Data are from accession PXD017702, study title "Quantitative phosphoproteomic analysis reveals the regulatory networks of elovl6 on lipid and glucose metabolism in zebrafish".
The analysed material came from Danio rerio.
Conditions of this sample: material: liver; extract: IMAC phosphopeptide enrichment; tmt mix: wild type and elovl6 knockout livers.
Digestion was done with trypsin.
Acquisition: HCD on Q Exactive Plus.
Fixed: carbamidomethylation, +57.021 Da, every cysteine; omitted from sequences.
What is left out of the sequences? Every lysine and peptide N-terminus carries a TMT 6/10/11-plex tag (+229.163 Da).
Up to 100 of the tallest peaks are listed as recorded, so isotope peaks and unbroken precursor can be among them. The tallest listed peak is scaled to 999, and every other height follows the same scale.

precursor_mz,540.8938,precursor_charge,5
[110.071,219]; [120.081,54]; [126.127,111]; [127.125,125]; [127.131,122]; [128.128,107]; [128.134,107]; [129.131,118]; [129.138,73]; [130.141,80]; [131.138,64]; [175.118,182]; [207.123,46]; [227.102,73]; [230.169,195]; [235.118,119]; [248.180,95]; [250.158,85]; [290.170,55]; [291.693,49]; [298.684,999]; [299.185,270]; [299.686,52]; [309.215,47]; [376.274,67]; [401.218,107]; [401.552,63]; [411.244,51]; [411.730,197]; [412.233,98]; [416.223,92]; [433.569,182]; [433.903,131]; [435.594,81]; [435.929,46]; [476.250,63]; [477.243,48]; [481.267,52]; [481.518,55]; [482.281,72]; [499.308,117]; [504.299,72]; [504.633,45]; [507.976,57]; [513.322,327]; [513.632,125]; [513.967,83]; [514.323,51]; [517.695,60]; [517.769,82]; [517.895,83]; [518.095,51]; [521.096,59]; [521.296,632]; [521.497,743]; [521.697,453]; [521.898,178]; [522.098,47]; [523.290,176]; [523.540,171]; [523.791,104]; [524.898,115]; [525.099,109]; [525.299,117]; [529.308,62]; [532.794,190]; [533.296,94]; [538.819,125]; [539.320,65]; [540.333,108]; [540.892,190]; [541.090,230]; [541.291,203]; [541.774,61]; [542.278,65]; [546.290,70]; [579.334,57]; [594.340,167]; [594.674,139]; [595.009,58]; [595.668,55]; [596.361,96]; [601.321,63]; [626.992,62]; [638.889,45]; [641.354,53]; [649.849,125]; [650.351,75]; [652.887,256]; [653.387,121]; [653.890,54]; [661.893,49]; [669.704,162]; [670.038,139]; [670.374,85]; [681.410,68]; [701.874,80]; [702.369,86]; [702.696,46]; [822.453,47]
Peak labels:
175.118,y1 +R
499.308,y4 +PAR
250.158,y4^2
596.361,y5 +P
298.684,y5^2
822.453,y7 +PE
411.730,y7^2
476.250,y8^2 +E
532.794,y9^2 +L
601.321,y10^2 +H
401.218,y10^3
649.849,y11^2 +P
433.569,y11^3
595.668,y13^3 +KE
641.354,y14^3 +H
701.874,b8^2
546.290,b10^3 +PH
626.992,b12^3 +LE
702.369,b14^3 +PE
482.281,y4-17
579.334,y5-17
290.170,y5-17^2
513.322,b3-98
681.410,b5-98
652.887,b8-98^2
521.296,parent-98^5
540.892,parent^5
207.123,int PH-28
227.102,int EP
235.118,int PH
477.243,int EPHL
110.071,Imm-H
230.169,tag ion
126.127,tag reporter
127.125,tag reporter
127.131,tag reporter
128.128,tag reporter
128.134,tag reporter
129.131,tag reporter
129.138,tag reporter
130.141,tag reporter
131.138,tag reporter
299.185,y5^2 isotope
299.686,y5^2 2nd isotope
401.552,y10^3 isotope
412.233,y7^2 isotope
433.903,y11^3 isotope
514.323,b3-98 isotope
521.497,parent-98^5 isotope
521.697,parent-98^5 2nd isotope
521.898,parent-98^5 3rd isotope
533.296,y9^2 isotope
541.090,parent^5 isotope
541.291,parent^5 2nd isotope
650.351,y11^2 isotope
653.387,b8-98^2 isotope
653.890,b8-98^2 2nd isotope
Best hit: TLS[Phospho]PAHKEPHLEPEPPARR [0.98]
Cleavages seen: 10 of 18; Organism: Danio rerio; Precursor neutral mass: 2699.433 Da; Residues the ladder does not order: T1-A5, K7-E8, P13-E14, P16-R18